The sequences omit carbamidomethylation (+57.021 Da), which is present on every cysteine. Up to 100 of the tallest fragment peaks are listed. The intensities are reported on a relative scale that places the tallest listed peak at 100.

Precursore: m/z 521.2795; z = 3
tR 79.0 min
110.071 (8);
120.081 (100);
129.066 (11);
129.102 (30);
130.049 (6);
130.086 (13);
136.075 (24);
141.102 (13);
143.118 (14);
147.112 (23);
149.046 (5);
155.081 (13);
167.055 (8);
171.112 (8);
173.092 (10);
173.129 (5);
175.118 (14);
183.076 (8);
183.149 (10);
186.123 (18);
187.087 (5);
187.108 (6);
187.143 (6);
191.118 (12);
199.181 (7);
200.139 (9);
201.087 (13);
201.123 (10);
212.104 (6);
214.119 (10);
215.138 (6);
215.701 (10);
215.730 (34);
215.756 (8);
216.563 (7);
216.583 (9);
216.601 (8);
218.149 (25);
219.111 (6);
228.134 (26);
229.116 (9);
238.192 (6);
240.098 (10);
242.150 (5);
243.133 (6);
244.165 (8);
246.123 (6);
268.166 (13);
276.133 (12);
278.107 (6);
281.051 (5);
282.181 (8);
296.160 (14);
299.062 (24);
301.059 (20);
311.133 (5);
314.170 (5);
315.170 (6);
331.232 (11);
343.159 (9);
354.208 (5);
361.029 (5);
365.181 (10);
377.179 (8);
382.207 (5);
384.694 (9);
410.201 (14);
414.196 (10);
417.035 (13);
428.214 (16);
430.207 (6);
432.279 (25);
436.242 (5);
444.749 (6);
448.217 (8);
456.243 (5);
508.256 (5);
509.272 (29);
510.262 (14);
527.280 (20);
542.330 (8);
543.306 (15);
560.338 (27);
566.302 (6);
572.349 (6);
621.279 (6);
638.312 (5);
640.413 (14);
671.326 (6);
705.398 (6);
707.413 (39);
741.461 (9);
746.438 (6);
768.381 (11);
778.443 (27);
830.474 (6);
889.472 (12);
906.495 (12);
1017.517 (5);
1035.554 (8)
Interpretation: EAINVEQAFQTIAK
P(correct): 99%
Also possible: none close
Modified residues: none
Formula: C69H112N18O23
Calculated mass: 1560.8148 Da
Precursor error: +1.2 ppm
Bonds covered: 12 of 13
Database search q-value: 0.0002
Observed mass: 1560.817 Da
Annotation: imm F = 120.081, y_6 = 707.413, y_1-H2O = 129.102, b_5-H2O = 509.272, y_5 = 560.338, y_7 = 778.443, internal-IN = 228.134, y_4 = 432.279, y_2 = 218.149, y_1 = 147.112, b_5 = 527.280, internal-NV-CO = 186.123, b_4 = 428.214, y_5-NH3 = 543.306, b_5-NH3 = 510.262, b_3-H2O = 296.160, b_4-H2O = 410.201, b_2 = 201.087, y_1-NH3 = 130.086, y_8 = 906.495, internal-AF-CO = 191.118, y_8-NH3 = 889.472, internal-FQ = 276.133, y_3 = 331.232, a_2 = 173.092, internal-NV = 214.119, y_2-NH3 = 201.123, y_2-H2O = 200.139, internal-VE = 229.116, internal-NVE = 343.159, internal-FQT = 377.179, y_9 = 1035.554, b_2-H2O = 183.076, y_5-H2O = 542.330, internal-AFQT = 448.217, internal-TI = 215.138, internal-TI-CO = 187.143, y_8-H2O 2+ = 444.749, internal-AF = 219.111, b_6-H2O = 638.312, y_6 2+ = 354.208, b_3 = 314.170, internal-INVE = 456.243

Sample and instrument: Protease: trypsin. Instrument used: Q Exactive HF-X. Fragmentation used: HCD.